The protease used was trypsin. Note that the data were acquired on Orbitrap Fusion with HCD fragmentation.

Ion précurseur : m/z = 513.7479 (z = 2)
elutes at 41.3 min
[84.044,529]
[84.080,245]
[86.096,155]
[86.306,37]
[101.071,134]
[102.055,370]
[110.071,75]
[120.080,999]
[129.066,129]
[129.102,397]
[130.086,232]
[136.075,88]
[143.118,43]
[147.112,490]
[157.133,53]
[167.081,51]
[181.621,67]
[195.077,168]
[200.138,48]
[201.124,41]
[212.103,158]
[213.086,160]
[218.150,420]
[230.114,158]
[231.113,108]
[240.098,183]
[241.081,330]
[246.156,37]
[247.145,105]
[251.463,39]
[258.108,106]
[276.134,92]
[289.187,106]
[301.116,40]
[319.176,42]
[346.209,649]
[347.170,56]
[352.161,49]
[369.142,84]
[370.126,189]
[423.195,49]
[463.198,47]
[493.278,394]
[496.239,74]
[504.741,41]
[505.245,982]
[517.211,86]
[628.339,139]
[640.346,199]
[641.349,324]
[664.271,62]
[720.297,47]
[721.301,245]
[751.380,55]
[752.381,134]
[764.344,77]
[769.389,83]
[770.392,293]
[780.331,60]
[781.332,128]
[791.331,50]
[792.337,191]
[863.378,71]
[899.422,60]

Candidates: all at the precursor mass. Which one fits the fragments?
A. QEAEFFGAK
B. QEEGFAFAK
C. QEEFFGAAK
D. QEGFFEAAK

C, peptide QEEFFGAAK.

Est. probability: 0.99
Annotation: y1 at 147.112, y2 at 218.150, y3 at 289.187, y4 at 346.209, y5 at 493.278, y5^2 at 247.145, y6 at 640.346, y7 at 769.389, b2 at 258.108, y1-H2O at 129.102, y1-NH3 at 130.086, y2-H2O at 200.138, y2-NH3 at 201.124, y7-H2O at 751.380, b2-H2O at 240.098, b2-NH3 at 241.081, b3-H2O at 369.142, b3-NH3 at 370.126, b6-H2O at 720.297, b7-H2O at 791.331, a1 at 101.071, a2 at 230.114, precursor-H2O^2 at 504.741, int GA at 129.066, int FGA at 276.134, int FGAA at 347.170, Imm-E-H2O at 84.044, Imm-K-NH3 at 84.080, Imm-E at 102.055, Imm-F at 120.080